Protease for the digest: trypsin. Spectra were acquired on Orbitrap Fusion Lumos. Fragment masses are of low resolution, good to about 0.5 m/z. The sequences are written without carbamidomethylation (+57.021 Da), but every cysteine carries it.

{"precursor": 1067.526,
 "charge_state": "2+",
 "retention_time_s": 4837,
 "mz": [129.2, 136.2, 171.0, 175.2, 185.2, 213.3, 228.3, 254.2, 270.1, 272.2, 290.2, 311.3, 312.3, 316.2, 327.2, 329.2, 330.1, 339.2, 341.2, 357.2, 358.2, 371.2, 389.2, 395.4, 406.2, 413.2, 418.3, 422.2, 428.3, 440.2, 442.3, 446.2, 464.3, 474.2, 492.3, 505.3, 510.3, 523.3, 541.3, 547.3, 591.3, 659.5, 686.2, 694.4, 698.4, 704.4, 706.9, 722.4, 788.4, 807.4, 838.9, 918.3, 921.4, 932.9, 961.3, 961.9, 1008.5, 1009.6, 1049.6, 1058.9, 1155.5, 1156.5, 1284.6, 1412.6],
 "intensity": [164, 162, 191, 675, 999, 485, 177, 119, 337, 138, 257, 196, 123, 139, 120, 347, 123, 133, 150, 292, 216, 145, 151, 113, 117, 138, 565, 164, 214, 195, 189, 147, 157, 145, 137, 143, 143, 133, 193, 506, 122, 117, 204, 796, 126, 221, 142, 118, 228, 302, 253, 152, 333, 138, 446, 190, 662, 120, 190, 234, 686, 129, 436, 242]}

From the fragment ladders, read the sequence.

Charge 2+ and m/z 1067.526 put the neutral mass of the precursor at 2133.037 Da.

y series (read from the C-terminus; start 19.018, water plus a proton):
y1 175.2: +156.2 = R
y2 290.2: +115.0 = D
y3 418.3: +128.1 = K/Q
y4 547.3: +129.0 = E
y5 694.4: +147.1 = F
y6 807.4: +113.0 = L/I
y7 921.4: +114.0 = N
y8 1008.5: +87.1 = S
y9 1155.5: +147.0 = F
y10 1284.6: +129.1 = E
y11 1412.6: +128.0 = K/Q
From the last y ion to the whole peptide (MH+): 721.4 = residues not identified by this step

b series, N-terminal end first, starting from the mass of a proton (1.007):
b2 213.3: +212.3 = tentatively D + P, or L/I + V, order unknown
b3 270.1: +56.8 = G
b4 357.2: +87.1 = S
b? 722.4: +365.2 = residues not identified by this step

The steps fix [212.3 Da]GS[365.2 Da](K/Q)EFSNLFE(K/Q)DR, where a mass stands for residues that they leave open. Leu and Ile weigh the same, so both are written L.

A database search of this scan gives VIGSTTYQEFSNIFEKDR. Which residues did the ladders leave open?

VI accounts for the 212.3 gap (calc. 212.152).
TTY accounts for the 365.2 gap (calc. 365.159).
Peptide mass: 2133.038 Da (calculated).

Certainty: 0.99
Fragment assignments: 185.2 -> a2+, 694.4 -> y5+, 1155.5 -> y9+, 175.2 -> y1+, 1008.5 -> y8+, 418.3 -> y3+, 547.3 -> y4+, 213.3 -> b2+, 1284.6 -> y10+, 329.2 -> a4+, 270.1 -> b3+, 921.4 -> y7+, 807.4 -> y6+, 357.2 -> b4+, 290.2 -> y2+, 838.9 -> y13++, 1412.6 -> y11+, 788.4 -> y12++, 704.4 -> b7-H2O+, 440.2 -> b5-H2O+, 541.3 -> b6-H2O+, 136.2 -> imm Y, 706.9 -> y11++, 932.9 -> y15++, 272.2 -> y2-H2O+, 339.2 -> b4-H2O+, 1156.5 -> y9+ M+1, 1009.6 -> y8+ M+1, 722.4 -> b7+